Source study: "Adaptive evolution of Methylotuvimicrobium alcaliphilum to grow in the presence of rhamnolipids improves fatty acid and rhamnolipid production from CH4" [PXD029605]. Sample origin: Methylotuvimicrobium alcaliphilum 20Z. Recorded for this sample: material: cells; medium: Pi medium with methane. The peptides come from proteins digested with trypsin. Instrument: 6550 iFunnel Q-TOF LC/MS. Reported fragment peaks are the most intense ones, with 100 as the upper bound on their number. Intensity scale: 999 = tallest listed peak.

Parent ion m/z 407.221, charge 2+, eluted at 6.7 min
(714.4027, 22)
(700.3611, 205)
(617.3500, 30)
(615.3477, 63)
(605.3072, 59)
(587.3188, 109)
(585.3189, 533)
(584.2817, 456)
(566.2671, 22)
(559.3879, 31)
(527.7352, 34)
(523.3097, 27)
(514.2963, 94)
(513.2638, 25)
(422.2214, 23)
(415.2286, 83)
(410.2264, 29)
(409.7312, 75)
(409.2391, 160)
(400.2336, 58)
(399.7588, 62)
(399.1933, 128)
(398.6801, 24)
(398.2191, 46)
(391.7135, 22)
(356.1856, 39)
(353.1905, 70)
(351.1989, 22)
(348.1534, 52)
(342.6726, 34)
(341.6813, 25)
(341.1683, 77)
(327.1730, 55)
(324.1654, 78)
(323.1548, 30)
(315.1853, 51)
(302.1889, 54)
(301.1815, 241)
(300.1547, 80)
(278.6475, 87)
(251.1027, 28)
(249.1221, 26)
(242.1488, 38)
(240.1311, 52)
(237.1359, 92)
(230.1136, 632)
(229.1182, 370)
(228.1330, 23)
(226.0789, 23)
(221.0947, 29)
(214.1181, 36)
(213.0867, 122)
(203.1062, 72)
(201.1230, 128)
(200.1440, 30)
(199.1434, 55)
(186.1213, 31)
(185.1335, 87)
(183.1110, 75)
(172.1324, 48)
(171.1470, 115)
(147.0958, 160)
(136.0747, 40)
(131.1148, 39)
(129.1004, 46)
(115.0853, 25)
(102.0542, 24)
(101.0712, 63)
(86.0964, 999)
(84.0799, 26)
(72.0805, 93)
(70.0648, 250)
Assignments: immonium P = 70.0648, immonium V = 72.0805, immonium K-NH3 = 84.0799, immonium L/I = 86.0964, y(1)-H2O = 129.1004, y(2)-H2O = 186.1213, a(2) = 201.1230, b(2) = 229.1182, b(3) = 300.1547, y(7)-H2O++ = 341.6813, prec-H2O++ = 398.2191, y(4) = 415.2286, b(5) = 513.2638, y(5) = 514.2963, y(7) = 700.3611
Top hit: LDAVNPGK [probable, 90%]
Mods: none | Chemical formula: C35H60N10O12 | Calculated mass: 812.4392 Da | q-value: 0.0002 | Protein: Pyrophosphate--fructose 6-phosphate 1-phosphotransferase (pfp, G4STG9) | Residues: 296-303 | Taxon: Methylotuvimicrobium alcaliphilum | Neutral mass: 812.427 Da | Order taken from the database: P6-K8